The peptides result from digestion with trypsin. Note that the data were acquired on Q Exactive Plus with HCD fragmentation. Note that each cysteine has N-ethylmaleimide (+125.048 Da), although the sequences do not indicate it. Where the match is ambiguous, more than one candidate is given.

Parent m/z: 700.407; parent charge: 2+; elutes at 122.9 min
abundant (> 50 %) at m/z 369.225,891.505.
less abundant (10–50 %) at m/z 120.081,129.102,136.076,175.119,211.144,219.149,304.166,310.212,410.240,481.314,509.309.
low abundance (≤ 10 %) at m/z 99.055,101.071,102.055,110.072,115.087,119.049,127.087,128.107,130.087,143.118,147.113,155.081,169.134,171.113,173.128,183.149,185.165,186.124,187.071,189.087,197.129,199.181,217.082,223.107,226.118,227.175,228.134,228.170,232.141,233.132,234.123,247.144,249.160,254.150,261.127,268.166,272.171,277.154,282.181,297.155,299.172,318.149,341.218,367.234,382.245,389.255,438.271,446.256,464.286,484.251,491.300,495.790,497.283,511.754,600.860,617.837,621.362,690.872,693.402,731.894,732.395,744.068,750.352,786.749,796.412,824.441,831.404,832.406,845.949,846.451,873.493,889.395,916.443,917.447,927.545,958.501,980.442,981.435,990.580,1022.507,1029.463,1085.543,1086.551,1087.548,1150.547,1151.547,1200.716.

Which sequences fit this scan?
1. GAAPLVPTPVPGAPR (99%)

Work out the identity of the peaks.
| m/z | ion |
|---|---|
| 101.07 | a2 |
| 175.12 | y1 |
| 226.12 | int(PGA) |
| 254.15 | int(VPG) |
| 272.17 | y2 |
| 282.18 | int(APL) |
| 297.16 | b4 |
| 310.21 | int(PLV) |
| 382.25 | a5 |
| 410.24 | b5 |
| 446.26 | y9(2+) |
| 481.31 | a6 |
| 491.30 | b6-H2O |
| 495.79 | y10(2+) |
| 497.28 | y5 |
| 509.31 | b6 |
| 600.86 | y12(2+) |
| 693.40 | y7 |
| 873.49 | y9-H2O |
| 891.51 | y9 |
| 990.58 | y10 |
| 1200.72 | y12 |